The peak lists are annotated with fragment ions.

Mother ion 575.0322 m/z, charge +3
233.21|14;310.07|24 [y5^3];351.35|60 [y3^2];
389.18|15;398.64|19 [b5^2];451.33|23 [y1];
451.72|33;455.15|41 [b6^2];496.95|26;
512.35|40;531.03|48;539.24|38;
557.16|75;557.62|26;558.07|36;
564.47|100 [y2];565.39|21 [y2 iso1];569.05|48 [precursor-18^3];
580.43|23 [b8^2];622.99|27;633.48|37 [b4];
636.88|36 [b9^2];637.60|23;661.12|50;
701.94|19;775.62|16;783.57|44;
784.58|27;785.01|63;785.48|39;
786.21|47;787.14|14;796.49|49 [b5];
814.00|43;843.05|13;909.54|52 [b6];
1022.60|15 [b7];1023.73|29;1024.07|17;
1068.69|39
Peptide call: [TMTpro]-SGIAYILHLK[TMTpro] [0.99]
Modifications: a TMTpro tag on the N-terminus and a TMTpro tag on K10 | Elemental formula: C69[13C]14H137N15[15N]4O19 | Error: +3.4 ppm | Bond coverage: 6 of 9 | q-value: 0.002 | Precursor neutral mass: 1722.075 Da | Order not fixed by the main ion series: S1-A4

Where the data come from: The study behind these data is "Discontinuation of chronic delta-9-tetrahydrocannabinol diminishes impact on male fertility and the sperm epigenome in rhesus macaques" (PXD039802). The sample under study is from Macaca mulatta. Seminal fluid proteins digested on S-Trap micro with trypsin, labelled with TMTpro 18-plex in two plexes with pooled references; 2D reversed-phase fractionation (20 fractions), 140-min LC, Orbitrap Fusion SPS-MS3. Sample details: run type: fraction series; material: seminal fluid; mixed conditions: pre-THC, moderate THC, heavy THC and post-discontinuation samples plus pooled reference. The proteins had been digested by trypsin. The instrument in this experiment was Orbitrap Fusion. Fragment m/z values are accurate only to about 0.5.